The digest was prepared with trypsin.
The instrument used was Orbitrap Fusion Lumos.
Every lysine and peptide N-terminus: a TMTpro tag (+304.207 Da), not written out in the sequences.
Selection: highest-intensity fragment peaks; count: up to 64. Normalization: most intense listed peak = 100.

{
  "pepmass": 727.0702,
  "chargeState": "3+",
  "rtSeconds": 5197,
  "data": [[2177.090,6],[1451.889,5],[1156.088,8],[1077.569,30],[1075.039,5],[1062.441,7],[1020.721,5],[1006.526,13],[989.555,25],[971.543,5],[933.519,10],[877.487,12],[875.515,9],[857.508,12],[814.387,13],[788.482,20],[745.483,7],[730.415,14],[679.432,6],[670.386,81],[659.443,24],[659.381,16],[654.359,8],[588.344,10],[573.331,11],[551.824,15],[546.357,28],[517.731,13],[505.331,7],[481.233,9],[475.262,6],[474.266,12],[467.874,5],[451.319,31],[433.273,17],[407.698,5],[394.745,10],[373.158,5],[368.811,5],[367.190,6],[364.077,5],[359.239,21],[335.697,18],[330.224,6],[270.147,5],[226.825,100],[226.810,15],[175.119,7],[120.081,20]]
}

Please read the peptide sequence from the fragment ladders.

From precursor m/z 727.0702 and charge 3+, the neutral mass comes to 2178.189 Da.

From a start of water plus a proton (19.018), the y ions read from the C-terminal end:
y1 175.119: +156.101 = R
y(n) 475.262: +300.143 = residues left unassigned
y(n) 588.344: +113.082 = L/I
y(n) 659.381: +71.037 = A
y(n) 730.415: +71.034 = A
y(n) 877.487: +147.072 = F
y(n) 1006.526: +129.039 = E
y(n) 1077.569: +71.043 = A
Gap between the last y ion and the whole peptide (MH+): 1101.63 = residues left unassigned

b ladder, starting at 1.007 for a proton, read from the N-terminus:
b1 433.273: +432.266 = Q with the terminal +304.21
b2 546.357: +113.084 = L/I
b3 659.443: +113.086 = L/I
b4 788.482: +129.039 = E
b5 875.515: +87.033 = S
b6 989.555: +114.040 = N

b 989.555 plus y 1077.569 differs from the neutral mass plus two protons by 113.08 = L/I

Partial sequence: QLLESNLAEFAAL[gap 300.143]R. Leu and Ile weigh the same, so both are written L.

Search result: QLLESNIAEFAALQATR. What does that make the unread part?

300.143 Da is QAT, whose residues add up to 300.143.
Total: 2178.197 Da calculated, 2178.189 Da from the precursor.

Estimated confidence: 99%
Labelled peaks: 120.081 immonium F; 175.119 y1; 433.273 b1; 475.262 y4; 546.357 b2; 588.344 y5; 659.381 y6; 659.443 b3; 730.415 y7; 788.482 b4; 857.508 b5-18; 875.515 b5; 877.487 y8; 971.543 b6-18; 989.555 b6; 1006.526 y9; 1077.569 y10